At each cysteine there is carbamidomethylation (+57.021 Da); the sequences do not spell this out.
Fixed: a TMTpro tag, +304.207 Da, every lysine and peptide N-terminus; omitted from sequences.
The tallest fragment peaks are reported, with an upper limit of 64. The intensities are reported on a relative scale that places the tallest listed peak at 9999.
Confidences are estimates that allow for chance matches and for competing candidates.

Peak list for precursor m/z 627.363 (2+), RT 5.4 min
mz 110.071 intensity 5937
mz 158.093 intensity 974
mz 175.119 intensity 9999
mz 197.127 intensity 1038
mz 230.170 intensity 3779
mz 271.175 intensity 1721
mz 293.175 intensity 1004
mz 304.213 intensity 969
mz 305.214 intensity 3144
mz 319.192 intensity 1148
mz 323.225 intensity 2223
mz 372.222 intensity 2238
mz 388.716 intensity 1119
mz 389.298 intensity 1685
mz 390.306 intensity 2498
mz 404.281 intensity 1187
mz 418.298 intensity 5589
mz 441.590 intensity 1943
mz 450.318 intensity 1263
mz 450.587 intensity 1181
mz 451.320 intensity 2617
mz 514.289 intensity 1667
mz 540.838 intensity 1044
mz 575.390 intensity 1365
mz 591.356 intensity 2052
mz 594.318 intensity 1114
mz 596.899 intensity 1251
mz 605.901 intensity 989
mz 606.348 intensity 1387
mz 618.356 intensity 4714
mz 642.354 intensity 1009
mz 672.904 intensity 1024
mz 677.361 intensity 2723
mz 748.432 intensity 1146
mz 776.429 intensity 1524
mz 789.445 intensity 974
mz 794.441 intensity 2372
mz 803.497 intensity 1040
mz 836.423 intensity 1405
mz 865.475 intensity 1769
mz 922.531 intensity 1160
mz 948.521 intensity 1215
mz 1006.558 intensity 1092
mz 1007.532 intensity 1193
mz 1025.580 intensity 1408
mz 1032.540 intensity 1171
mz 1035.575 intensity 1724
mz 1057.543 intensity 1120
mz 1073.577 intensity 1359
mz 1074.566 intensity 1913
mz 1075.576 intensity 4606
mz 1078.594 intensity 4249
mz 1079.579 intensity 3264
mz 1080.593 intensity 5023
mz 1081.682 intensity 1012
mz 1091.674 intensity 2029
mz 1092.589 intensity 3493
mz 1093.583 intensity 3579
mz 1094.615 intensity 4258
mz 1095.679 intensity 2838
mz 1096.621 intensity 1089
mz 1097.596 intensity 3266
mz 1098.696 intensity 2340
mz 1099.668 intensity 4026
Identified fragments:
  158.093 y1-NH3
  175.119 y1
  271.175 y2-NH3
  305.214 cleaved tag
  594.318 b3
  618.356 p-H2O^2
  677.361 b4-H2O
  776.429 b5-H2O
  794.441 b5
  948.521 b7-H2O
First choice: AM[Oxidation]ATVTALR, 0.55

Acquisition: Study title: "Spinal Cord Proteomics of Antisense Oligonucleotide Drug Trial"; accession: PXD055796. The sample was obtained from Homo sapiens. Sample conditions: run type: fraction series; material: spinal cord tissue; extract: high-pH reversed-phase peptide fraction; fraction: 06. enzyme=trypsin. These are HCD spectra acquired on Orbitrap Astral.